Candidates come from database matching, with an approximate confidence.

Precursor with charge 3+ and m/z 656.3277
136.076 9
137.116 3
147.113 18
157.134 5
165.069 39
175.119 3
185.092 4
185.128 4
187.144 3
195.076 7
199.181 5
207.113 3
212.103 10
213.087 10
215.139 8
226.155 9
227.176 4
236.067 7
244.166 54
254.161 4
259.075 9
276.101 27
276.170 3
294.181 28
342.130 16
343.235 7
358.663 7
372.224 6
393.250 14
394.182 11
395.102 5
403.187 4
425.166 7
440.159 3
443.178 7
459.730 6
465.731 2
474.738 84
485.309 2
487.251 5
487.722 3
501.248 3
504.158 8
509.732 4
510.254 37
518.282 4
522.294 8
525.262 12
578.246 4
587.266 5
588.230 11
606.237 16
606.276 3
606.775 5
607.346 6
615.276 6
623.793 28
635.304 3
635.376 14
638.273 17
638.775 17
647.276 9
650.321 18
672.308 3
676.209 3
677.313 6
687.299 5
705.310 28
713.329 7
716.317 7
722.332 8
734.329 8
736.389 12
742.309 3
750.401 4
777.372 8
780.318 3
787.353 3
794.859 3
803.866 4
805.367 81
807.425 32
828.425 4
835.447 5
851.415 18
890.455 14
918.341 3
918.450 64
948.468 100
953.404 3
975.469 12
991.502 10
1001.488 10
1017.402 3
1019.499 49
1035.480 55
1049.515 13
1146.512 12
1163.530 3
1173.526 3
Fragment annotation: no assignments
Sequence: no peptide assigned

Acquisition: The material is from Drosophila melanogaster. Sample conditions: strain: S2R+; material: cells; silac mix: Hakai knockdown (heavy) vs lacZ control knockdown (light), forward. Digested with trypsin. The measurements used Q Exactive Plus as the mass spectrometer and HCD for fragmentation.